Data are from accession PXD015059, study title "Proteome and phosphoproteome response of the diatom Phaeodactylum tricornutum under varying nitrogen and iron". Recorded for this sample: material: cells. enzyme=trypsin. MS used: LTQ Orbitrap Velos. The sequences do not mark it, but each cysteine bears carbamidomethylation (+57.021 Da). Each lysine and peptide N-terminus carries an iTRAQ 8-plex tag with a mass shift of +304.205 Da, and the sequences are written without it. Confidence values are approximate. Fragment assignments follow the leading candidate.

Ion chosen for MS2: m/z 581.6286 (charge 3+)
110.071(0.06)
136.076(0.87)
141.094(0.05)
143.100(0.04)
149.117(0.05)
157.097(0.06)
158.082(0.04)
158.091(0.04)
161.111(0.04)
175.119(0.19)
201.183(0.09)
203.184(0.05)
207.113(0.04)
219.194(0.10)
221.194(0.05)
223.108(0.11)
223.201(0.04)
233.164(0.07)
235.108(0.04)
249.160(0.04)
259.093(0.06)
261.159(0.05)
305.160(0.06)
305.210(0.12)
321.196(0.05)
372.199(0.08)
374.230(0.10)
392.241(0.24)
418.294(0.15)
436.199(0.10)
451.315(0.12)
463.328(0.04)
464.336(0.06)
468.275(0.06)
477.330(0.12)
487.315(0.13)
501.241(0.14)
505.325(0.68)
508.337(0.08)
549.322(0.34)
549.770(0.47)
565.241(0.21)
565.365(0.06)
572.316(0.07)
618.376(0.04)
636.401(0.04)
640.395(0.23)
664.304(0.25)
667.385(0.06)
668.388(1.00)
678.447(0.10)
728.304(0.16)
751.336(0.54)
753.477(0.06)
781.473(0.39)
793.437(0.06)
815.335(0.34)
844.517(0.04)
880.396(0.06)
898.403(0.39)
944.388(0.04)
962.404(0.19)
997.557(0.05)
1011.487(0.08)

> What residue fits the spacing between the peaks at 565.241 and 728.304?
Between the peaks lies a gap of 163.063, matching tyrosine (Y), for which the residue mass is 163.063.

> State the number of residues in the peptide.
Residues: 11.

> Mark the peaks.
y1 +R at 175.119, y3 +NM[+15.9949] at 436.199, y4 +E at 565.241, y5 +Y at 728.304, y6 +S at 815.335, y7 +F at 962.404, b1 +S at 392.241, b2 +L at 505.325, b3 +Y at 668.388, b4 +L at 781.473, y1-NH3 at 158.091, y3-CH4SO at 372.199, y4-CH4SO at 501.241, y5-CH4SO at 664.304, y6-CH4SO at 751.336, y7-CH4SO at 898.403, y7-H2O at 944.388, y8-CH4SO at 1011.487, b2-H2O at 487.315, b6-H2O at 997.557, a2 at 477.330, a3 at 640.395, a4 at 753.477, int FS-CO at 207.113, int LF-CO at 233.164, int FS at 235.108, int LF at 261.159, Imm-Y at 136.076, tag ion at 305.210

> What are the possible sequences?
SLYLFSYENM[+15.9949]R (99%)

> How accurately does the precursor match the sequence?
Error -0.7 ppm vs. calculated m/z 581.6290.

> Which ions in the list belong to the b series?
b1, b2, b3 and b4.